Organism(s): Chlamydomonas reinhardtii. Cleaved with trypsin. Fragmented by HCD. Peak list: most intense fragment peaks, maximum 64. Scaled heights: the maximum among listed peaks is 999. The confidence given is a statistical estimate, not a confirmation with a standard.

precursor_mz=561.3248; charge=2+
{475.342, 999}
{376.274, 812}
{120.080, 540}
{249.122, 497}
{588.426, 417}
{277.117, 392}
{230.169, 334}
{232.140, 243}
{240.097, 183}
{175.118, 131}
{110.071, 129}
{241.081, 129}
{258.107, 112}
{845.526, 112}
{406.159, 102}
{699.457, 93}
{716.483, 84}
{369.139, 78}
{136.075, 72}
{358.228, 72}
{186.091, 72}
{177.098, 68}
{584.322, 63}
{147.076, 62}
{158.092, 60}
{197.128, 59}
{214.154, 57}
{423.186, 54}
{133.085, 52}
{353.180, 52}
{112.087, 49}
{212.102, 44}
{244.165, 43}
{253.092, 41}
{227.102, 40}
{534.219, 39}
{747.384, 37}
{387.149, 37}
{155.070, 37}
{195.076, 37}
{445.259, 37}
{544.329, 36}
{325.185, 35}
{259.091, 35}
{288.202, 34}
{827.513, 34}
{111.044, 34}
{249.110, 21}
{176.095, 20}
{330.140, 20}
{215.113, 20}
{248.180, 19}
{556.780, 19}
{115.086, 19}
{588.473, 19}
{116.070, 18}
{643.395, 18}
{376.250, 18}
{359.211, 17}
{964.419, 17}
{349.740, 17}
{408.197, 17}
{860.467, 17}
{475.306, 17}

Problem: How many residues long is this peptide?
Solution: Residue count: 7.

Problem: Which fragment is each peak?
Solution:
- y1, 376.274
- y2, 475.342
- y3, 588.426
- y4, 716.483
- y5, 845.526
- b2, 277.117
- b3, 406.159
- b4, 534.219
- y4-NH3, 699.457
- y5-H2O, 827.513
- a2, 249.122
- EQ-H2O internal, 240.097
- EE-H2O internal, 241.081
- EQ internal, 258.107
- EE internal, 259.091
- EEQ-H2O internal, 369.139
- EEQ internal, 387.149
- imm(F), 120.080
- cleaved tag, 230.169

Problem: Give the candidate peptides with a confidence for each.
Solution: FEEQIVK[TMT6plex]
Confidence: 0.98
Other candidates: none in contention

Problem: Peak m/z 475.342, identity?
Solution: Ion y2 is the peak at m/z 475.342: the last 2 residues (VK), charge 1+.

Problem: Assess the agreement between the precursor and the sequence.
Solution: m/z calculated: 561.3238. Resulting error: +1.7 ppm.